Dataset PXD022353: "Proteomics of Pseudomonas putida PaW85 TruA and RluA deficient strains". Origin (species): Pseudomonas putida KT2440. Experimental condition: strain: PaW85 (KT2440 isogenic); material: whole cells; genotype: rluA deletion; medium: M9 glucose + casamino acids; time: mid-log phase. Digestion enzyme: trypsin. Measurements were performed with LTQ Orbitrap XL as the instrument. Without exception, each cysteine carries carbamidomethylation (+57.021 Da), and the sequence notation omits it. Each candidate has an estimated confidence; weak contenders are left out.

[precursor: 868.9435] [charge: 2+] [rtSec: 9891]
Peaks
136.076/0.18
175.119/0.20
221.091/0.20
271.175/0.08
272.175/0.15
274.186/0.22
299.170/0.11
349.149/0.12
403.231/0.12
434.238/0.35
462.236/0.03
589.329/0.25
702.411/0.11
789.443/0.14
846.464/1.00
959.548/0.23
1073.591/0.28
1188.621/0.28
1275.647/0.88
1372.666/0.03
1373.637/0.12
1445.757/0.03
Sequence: YGAGLSDNLGSLSVEVR 0.99
Elemental formula: C74H121N21O27 | Theoretical neutral mass: 1735.8741 Da | Error: -0.9 ppm | Matched intensity: 92% | Backbone bonds with an ion: 14 of 16 | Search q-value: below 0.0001 | From protein: Dehydrogenase subunit (PP_1661, Q88MB3) | Residues: 732-748 | Protein's organism: Pseudomonas putida | Order taken from the database: Y1-G2, S13-V14
Identified fragments: 175.119: y1 +R, 274.186: y2 +V, 403.231: y3 +E, 589.329: y5 +SV, 702.411: y6 +L, 789.443: y7 +S, 846.464: y8 +G, 959.548: y9 +L, 1073.591: y10 +N, 1188.621: y11 +D, 1275.647: y12 +S, 1445.757: y14 +GL, 221.091: b2 +YG, 349.149: b4 +AG, 462.236: b5 +L, 434.238: a5, 299.170: int. GAGL, 136.076: imm(Y)